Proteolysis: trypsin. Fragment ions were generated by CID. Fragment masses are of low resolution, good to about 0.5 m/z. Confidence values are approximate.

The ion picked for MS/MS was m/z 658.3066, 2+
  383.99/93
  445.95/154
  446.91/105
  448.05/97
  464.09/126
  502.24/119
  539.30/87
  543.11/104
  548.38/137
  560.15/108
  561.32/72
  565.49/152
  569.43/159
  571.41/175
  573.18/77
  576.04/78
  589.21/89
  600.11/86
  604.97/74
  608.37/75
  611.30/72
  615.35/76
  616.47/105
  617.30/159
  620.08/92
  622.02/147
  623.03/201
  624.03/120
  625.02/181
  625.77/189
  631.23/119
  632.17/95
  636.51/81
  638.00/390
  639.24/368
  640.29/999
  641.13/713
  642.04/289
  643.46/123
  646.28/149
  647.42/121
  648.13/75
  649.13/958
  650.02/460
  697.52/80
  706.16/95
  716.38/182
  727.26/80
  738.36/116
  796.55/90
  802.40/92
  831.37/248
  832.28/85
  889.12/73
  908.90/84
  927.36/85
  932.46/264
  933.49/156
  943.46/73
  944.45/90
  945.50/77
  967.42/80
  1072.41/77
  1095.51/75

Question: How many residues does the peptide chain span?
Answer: Residue count: 11.

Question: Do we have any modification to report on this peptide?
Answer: No.

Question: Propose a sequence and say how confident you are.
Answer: {"YGYTDTLEEPK": 0.99}

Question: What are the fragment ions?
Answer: 502.24 (y4), 615.35 (y5), 716.38 (y6), 831.37 (y7), 932.46 (y8), 1095.51 (y9), 548.38 (y9++), 383.99 (b3), 600.11 (b5), 943.46 (b8), 1072.41 (b9), 649.13 (precursor-H2O++), 832.28 (y7 iso1), 933.49 (y8 iso1)

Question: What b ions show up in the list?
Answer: b3, b5, b8 and b9.

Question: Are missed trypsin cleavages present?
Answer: Count: 0.

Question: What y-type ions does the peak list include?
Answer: y4, y5, y6, y7, y8 and y9.